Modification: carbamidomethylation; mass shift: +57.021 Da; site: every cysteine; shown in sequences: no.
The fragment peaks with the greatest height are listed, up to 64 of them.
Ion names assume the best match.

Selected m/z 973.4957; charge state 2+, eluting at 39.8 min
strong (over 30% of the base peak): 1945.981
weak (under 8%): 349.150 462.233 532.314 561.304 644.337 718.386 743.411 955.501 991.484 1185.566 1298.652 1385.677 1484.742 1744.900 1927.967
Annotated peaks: {"349.15": "b3", "462.23": "b4", "561.30": "b5", "718.39": "y6", "743.41": "b7-H2O", "955.50": "b9", "991.48": "y9", "1185.57": "y11", "1298.65": "y12", "1385.68": "y13", "1484.74": "y14", "1744.90": "y16", "1945.98": "precursor"}
Putative peptide: SNFIVSIGHGTDEGLFPR
Match probability: 0.90
Modifications: none; Monoisotopic mass: 1944.9694 Da; Intensity explained: 96%; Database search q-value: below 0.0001; Precursor neutral mass: 1944.977 Da; Order not shown by the fragments: S1-N2, G8-H9, G10-D12, E13-R18

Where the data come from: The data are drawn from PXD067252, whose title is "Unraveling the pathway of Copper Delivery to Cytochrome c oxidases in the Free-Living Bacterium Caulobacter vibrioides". Sampled organism(s): Caulobacter vibrioides NA1000. Recorded for this sample: strain: NA1000; material: whole cells. Proteolysis: trypsin. Analysis was carried out on timsTOF Pro.